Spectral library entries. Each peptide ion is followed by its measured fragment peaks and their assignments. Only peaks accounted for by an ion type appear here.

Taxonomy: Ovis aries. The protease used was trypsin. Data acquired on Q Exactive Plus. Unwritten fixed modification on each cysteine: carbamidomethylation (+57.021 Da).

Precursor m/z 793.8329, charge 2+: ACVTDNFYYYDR
<pre>
112.087/6 = R-NH3 immonium
120.081/30 = F immonium
133.043/12 = C(cam) immonium
136.076/41 = Y immonium
158.092/7 = y_1-NH3+
173.128/9 = internal-VT-CO
175.119/78 = y_1+
183.113/5 = internal-VT-H2O
201.123/18 = internal-VT
204.080/27 = a_2+
230.078/5 = internal-DN
232.075/100 = b_2+
232.110/15 = internal-CV-CO
260.105/7 = internal-CV
273.119/9 = y_2-NH3+
283.144/7 = internal-FY-CO
290.145/12 = y_2+
299.137/6 = internal-YY-CO
311.139/6 = internal-FY
327.133/7 = internal-YY
331.144/8 = b_3+
361.152/5 = internal-CVT
432.192/5 = b_4+
436.181/5 = y_3-NH3+
453.209/21 = y_3+
478.190/8 = internal-TDNF
599.245/6 = y_4-NH3+
616.271/34 = y_4+
762.306/4 = y_5-NH3+
779.336/42 = y_5+
926.404/28 = y_6+
1040.443/61 = y_7+
1155.477/35 = y_8+
1238.520/6 = y_9-H2O+
1239.495/7 = y_9-NH3+
1256.520/94 = y_9+
1355.587/55 = y_10+
</pre>
Confidence: secure

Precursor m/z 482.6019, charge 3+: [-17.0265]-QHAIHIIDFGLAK
<pre>
101.071/7 = Q immonium
110.072/63 = H immonium
120.081/73 = F immonium
129.102/59 = y_1-H2O+
130.086/43 = y_1-NH3+
143.118/7 = internal-GL-CO
147.112/51 = y_1+
171.112/7 = internal-GL
199.181/14 = internal-II-CO
200.139/13 = y_2-H2O+
201.124/21 = y_2-NH3+
218.150/37 = y_2+
221.103/40 = a_2+
223.155/16 = internal-IH-CO
227.175/4 = internal-II
229.118/8 = internal-ID
235.108/9 = internal-DF-CO
242.150/5 = internal-GLA
249.098/42 = b_2+
251.150/10 = internal-IH
263.102/9 = internal-DF
285.643/16 = b_5++
292.139/4 = a_3+
318.180/6 = internal-FGL
320.133/61 = b_3+
322.188/13 = internal-HAI
331.232/8 = y_3+
342.183/5 = b_6++
388.256/20 = y_4+
405.223/37 = a_4+
433.216/55 = b_4+
456.239/22 = b_8++
479.261/5 = internal-HIID
518.302/7 = y_5-NH3+
535.325/31 = y_5+
542.283/36 = a_5+
558.283/7 = b_10++
570.277/100 = b_5+
650.351/33 = y_6+
655.365/8 = a_6+
683.360/26 = b_6+
763.433/33 = y_7+
796.440/12 = b_7+
876.511/8 = y_8+
911.471/21 = b_8+
1115.566/21 = b_10+
</pre>
Confidence: secure

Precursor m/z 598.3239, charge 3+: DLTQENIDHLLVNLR
<pre>
175.119/16 = y_1+
201.123/100 = a_2+
229.118/18 = b_2+
366.177/6 = internal-IDH
402.245/17 = y_3+
432.776/7 = y_7++
501.315/25 = y_4+
614.397/45 = y_5+
668.372/8 = y_11++
723.892/12 = y_12-NH3++
727.480/36 = y_6+
864.537/30 = y_7+
979.575/29 = y_8+
1092.647/9 = y_9+
1206.692/9 = y_10+
1335.737/8 = y_11+
</pre>
Confidence: secure

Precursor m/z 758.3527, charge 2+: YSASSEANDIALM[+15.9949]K
<pre>
129.102/18 = y_1-H2O+
130.086/9 = y_1-NH3+
131.081/9 = internal-SA-CO
136.076/100 = Y immonium
147.113/14 = y_1+
157.060/3 = internal-SS-H2O
159.076/13 = internal-SA
175.071/3 = internal-SS
199.071/5 = internal-SE-H2O
217.083/6 = internal-SE
223.108/40 = a_2+
228.098/8 = internal-SAS-H2O
230.150/9 = y_2-CH4SO+
233.092/65 = b_2-H2O+
246.108/7 = internal-SAS
251.102/28 = b_2+
261.126/3 = internal-LM[+15.9949]
270.108/3 = internal-SEA-H2O
276.135/5 = y_2-H2O+
288.118/3 = internal-SEA
294.148/32 = y_2+
297.119/4 = internal-EAN-H2O
300.156/3 = internal-DIA
301.114/5 = internal-AND
304.130/27 = b_3-H2O+
315.131/4 = internal-EAN
322.140/4 = b_3+
332.163/3 = internal-ALM[+15.9949]
343.164/4 = internal-NDI
343.234/9 = y_3-CH4SO+
375.150/4 = internal-ASSE
391.161/5 = b_4-H2O+
407.232/22 = y_3+
409.171/4 = b_4+
414.198/8 = internal-ANDI
414.271/22 = y_4-CH4SO+
430.154/3 = internal-EAND
478.269/37 = y_4+
527.354/10 = y_5-CH4SO+
591.353/15 = y_5+
642.384/7 = y_6-CH4SO+
706.381/11 = y_6+
756.428/17 = y_7-CH4SO+
820.423/14 = y_7+
827.462/20 = y_8-CH4SO+
891.460/20 = y_8+
956.505/11 = y_9-CH4SO+
1020.505/10 = y_9+
1043.536/17 = y_10-CH4SO+
1107.534/12 = y_10+
1130.568/16 = y_11-CH4SO+
1194.566/11 = y_11+
1201.605/10 = y_12-CH4SO+
1265.610/5 = y_12+
1288.639/5 = y_13-CH4SO+
1352.641/4 = y_13+
</pre>
Confidence: secure